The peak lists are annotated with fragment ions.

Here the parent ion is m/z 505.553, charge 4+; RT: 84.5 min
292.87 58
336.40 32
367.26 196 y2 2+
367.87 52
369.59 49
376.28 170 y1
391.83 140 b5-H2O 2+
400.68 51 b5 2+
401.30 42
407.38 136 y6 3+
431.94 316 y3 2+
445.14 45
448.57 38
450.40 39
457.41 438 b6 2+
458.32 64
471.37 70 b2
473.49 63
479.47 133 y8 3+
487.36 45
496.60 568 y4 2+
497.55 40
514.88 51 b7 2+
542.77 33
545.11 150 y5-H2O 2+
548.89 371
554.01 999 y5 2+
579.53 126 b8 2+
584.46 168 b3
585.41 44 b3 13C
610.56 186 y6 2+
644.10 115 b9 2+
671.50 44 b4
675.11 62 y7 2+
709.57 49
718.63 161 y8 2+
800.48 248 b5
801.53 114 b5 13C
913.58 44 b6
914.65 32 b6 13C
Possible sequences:
1. [TMT6plex]-QLLSELDEEK[TMT6plex]K[TMT6plex] (99%)
Elemental formula: C81[13C]12H158N17[15N]3O28; Monoisotopic mass: 2018.1868 Da; Protein: SH3 domain-containing kinase-binding protein 1 (SH3KBP1, Q96B97); Taxon: Homo sapiens; Observed mass: 2018.183 Da; Order not fixed by the main ion series: Q1-L2

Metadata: Organism: Homo sapiens. Sample conditions: fraction: 2. Digestion: trypsin. Measured on Orbitrap Fusion Lumos (CID). Fragment masses are of low resolution, good to about 0.5 m/z.